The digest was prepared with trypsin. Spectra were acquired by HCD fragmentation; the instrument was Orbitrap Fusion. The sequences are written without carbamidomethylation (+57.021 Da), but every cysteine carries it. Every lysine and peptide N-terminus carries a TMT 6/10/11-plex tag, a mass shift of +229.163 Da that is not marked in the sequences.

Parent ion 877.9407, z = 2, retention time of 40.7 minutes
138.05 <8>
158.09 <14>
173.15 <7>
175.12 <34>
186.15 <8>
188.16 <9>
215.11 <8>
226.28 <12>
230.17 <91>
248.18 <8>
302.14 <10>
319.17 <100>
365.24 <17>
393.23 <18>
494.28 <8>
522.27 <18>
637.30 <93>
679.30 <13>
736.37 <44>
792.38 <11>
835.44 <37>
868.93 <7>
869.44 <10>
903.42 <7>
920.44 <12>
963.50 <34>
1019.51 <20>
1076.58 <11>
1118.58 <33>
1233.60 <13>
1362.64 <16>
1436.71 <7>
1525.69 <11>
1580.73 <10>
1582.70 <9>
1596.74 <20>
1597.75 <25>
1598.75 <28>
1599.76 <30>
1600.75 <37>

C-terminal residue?
R, arginine.

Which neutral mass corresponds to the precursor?
By the relation M = (m/z − 1.00728) × 2, M is 1753.867 Da.

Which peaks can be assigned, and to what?
y1 = 175.12, y3 = 319.17, y7 = 679.30, y8 = 792.38, y9 = 920.44, y10 = 1019.51, y11 = 1118.58, y12 = 1233.60, y13 = 1362.64, b1 = 393.23, b2 = 522.27, b3 = 637.30, b4 = 736.37, b5 = 835.44, b6 = 963.50, b7 = 1076.58, b11 = 1436.71, y1-NH3 = 158.09, y2-NH3 = 215.11, y3-NH3 = 302.14, a1 = 365.24, a2 = 494.28, parent-H2O++ = 868.93, cleaved tag = 230.17, parent-H2O++ M+1 = 869.44

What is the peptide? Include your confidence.
YEDVVQLSASDSGR
Confidence in the match: 99%
Other possibilities: none close

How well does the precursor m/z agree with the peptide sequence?
The calculated m/z is 877.9416, so the error is -1.0 ppm.

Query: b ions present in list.
b1, b2, b3, b4, b5, b6, b7 and b11.